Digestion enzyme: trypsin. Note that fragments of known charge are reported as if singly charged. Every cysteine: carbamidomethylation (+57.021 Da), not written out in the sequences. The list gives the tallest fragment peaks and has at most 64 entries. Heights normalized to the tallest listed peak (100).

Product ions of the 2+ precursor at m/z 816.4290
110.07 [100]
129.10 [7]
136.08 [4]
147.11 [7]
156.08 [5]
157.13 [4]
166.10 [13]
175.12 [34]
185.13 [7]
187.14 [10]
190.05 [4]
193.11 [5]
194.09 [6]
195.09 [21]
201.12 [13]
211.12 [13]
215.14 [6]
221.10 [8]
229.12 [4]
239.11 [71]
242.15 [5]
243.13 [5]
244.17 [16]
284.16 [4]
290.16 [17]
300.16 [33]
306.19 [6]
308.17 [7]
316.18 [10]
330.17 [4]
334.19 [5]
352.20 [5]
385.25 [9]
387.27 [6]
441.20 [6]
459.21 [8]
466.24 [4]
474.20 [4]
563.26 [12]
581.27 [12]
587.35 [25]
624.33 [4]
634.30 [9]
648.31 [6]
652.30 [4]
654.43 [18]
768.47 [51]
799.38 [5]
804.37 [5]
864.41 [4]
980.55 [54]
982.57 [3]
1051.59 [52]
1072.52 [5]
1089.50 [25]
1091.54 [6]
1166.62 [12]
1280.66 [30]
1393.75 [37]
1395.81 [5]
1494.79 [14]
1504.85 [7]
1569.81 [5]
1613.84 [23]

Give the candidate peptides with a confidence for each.
HTINDAPDNPGIIVR (prob. 99%)

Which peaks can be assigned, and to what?
175.12 is y(1), 387.27 is y(3), 654.43 is y(6), 768.47 is y(7), 980.55 is y(9), 1051.59 is y(10), 1166.62 is y(11), 1280.66 is y(12), 1393.75 is y(13), 1494.79 is y(14), 239.11 is b(2), 352.20 is b(3), 466.24 is b(4), 581.27 is b(5), 652.30 is b(6), 221.10 is b(2)-H2O, 334.19 is b(3)-H2O, 563.26 is b(5)-H2O, 634.30 is b(6)-H2O, 211.12 is a(2), 187.14 is int. TI-CO, 215.14 is int. TI, 110.07 is imm(H)

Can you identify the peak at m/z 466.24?
m/z 466.24 is identified as b(4), representing the first 4 residues (HTIN), charge 1+.

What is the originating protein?
BTB/POZ domain-containing protein 9 (LOC118267331, A0A9R0D1V5, Spodoptera frugiperda), residues 323 to 337 (other genes whose proteins hold it: 1).

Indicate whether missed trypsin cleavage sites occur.
The peptide contains none.

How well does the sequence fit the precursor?
+0.4 ppm, based on a calculated m/z of 816.4286.